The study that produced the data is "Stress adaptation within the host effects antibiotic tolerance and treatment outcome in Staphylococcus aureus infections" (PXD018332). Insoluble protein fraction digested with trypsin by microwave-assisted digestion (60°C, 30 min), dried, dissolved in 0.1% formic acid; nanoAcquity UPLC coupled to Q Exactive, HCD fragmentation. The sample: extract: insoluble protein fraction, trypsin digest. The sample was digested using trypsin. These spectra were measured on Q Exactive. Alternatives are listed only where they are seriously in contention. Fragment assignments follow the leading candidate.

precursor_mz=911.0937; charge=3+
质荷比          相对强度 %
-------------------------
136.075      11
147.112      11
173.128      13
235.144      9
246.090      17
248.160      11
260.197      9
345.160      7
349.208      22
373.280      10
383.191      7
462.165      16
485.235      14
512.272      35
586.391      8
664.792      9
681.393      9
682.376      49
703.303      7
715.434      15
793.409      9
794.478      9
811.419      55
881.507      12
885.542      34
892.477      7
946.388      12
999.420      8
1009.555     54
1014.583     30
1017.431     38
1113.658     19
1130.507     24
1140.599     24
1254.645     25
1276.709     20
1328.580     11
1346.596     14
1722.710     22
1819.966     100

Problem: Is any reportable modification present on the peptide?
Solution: None to report.

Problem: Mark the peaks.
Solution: 147.112 is y1; 248.160 is y2; 349.208 is y3; 512.272 is y4; 682.376 is y6; 811.419 is y7; 1009.555 is y9; 1140.599 is y10; 1254.645 is y11; 485.235 is b5; 703.303 is b7; 946.388 is b9; 1017.431 is b10; 1130.507 is b11; 1346.596 is b13; 1722.710 is b16; 793.409 is y7-H2O; 892.477 is y8-H2O; 999.420 is b10-H2O; 1328.580 is b13-H2O; 246.090 is MN internal; 345.160 is NMV internal; 462.165 is SMDQ internal; 136.075 is Y immonium

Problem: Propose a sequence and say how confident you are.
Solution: LGQGESMDQALSEMNMVVEGIYTTK
How sure: firm